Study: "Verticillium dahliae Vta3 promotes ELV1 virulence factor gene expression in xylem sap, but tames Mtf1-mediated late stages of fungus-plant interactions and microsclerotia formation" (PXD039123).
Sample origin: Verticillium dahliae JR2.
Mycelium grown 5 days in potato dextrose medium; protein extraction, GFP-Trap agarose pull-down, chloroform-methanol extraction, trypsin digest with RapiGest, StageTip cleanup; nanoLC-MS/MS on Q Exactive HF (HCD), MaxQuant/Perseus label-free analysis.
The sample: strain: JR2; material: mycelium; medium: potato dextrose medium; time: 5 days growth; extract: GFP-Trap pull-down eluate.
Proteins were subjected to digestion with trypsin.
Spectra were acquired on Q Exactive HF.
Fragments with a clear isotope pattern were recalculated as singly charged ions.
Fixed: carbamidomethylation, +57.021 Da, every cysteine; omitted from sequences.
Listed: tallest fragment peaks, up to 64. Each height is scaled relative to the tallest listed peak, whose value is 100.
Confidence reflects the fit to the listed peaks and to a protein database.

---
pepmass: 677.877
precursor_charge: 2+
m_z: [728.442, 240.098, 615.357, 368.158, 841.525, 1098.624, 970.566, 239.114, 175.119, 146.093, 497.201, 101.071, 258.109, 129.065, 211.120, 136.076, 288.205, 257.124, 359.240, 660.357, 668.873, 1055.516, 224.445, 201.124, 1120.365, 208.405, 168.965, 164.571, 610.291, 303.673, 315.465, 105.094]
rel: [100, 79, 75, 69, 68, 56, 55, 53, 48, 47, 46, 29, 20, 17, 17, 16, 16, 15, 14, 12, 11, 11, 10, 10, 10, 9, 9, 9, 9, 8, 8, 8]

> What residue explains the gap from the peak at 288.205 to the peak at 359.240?
They sit 71.035 apart, and that matches alanine (A) (residue mass 71.037).

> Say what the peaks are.
ion	m/z
a1+	101.071
y1+	175.119
b2-H2O+	239.114
b2-NH3+	240.098
b2+	257.124
internal QE	258.109
y2+	288.205
y3+	359.240
b3-NH3+	368.158
b4-NH3+	497.201
y5+	615.357
prec-H2O++	668.873
y6+	728.442
y7+	841.525
y8+	970.566
y9+	1098.624

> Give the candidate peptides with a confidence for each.
QQQELIQQALR, 99%

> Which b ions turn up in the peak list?
b2.